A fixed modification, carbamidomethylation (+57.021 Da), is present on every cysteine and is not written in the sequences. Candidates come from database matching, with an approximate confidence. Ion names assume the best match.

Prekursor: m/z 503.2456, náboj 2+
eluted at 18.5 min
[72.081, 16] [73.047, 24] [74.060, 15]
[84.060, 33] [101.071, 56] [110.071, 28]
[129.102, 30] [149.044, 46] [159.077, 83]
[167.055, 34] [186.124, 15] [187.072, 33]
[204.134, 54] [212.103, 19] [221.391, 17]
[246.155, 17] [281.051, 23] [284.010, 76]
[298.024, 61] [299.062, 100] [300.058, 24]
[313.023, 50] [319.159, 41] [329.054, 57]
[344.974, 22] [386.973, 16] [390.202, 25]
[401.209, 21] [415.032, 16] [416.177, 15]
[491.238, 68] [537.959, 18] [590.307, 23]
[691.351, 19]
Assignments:
204.134 → y2 +GK
319.159 → y3 +D
390.202 → y4 +A
491.238 → y5 +T
590.307 → y6 +V
691.351 → y7 +T
187.072 → b2 +DA
416.177 → b4 +QT
129.102 → y1-H2O
186.124 → y2-H2O
401.209 → y8-H2O(2+)
159.077 → a2
72.081 → immonium V
74.060 → immonium T
101.071 → immonium Q
Top hit: DAQTVTADGK - very high
Modifications: none; Chemical formula: C40H68N12O18; Explained intensity: 43%; Bonds covered: 7 of 9; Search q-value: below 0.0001; Species: Streptococcus pneumoniae; Neutral mass: 1004.477 Da; Order not fixed by the main ion series: D1-A2, G9-K10

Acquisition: The study's record names Streptococcus pneumoniae TIGR4 and Streptococcus pneumoniae D39. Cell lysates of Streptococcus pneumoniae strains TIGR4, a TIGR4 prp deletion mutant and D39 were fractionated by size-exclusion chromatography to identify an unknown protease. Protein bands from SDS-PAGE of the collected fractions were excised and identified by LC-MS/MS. The proteins underwent trypsin digestion. The mass spectrometer used for acquisition was Q Exactive HF.